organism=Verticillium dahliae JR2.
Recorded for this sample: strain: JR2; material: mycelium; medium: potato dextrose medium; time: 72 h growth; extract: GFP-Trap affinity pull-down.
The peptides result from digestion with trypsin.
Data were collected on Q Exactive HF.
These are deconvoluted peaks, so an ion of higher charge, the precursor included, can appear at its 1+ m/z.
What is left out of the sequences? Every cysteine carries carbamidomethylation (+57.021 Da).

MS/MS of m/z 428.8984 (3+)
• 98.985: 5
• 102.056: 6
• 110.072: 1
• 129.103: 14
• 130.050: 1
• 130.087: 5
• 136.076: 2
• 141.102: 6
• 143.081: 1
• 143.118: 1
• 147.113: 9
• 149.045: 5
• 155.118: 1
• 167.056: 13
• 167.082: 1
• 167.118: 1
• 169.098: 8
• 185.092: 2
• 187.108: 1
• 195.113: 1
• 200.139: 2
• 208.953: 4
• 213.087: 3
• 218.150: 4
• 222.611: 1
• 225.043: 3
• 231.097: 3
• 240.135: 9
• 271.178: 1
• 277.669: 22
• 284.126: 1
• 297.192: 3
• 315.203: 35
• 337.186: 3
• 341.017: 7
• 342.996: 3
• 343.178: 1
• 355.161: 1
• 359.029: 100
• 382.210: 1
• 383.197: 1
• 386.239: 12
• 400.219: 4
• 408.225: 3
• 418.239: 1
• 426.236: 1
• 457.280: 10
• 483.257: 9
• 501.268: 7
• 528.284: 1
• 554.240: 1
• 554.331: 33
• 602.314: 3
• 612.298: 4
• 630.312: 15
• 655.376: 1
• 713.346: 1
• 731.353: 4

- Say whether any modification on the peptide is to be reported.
  Nope.

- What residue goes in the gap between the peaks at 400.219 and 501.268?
  gap=101.049; residue=threonine (T); residue mass=101.048

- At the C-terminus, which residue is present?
  Lysine, i.e. K.

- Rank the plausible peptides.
  - KAAETETPAAPAK (confidence 99%)

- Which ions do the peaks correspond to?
  y1+ 147.113 | y2+ 218.150 | y3+ 315.203 | y4+ 386.239 | y5+ 457.280 | y6+ 554.331 | y6++ 277.669 | y7+ 655.376 | b2+ 200.139 | b3+ 271.178 | b4+ 400.219 | b5+ 501.268 | b6+ 630.312 | b7+ 731.353 | y1-H2O+ 129.103 | y1-NH3+ 130.087 | y3-H2O+ 297.192 | b4-H2O+ 382.210 | b4-NH3+ 383.197 | b5-H2O+ 483.257 | b6-H2O+ 612.298 | b7-H2O+ 713.346 | a6+ 602.314 | int. PA-CO 141.102 | int. AA 143.081 | int. PA 169.098 | int. ET-H2O 213.087 | int. ET 231.097 | int. PAA 240.135 | int. PAAP 337.186 | int. PAAPA 408.225 | imm(E) 102.056

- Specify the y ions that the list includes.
  y1, y2, y3, y4, y5, y6 and y7.

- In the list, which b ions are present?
  b2, b3, b4, b5, b6 and b7.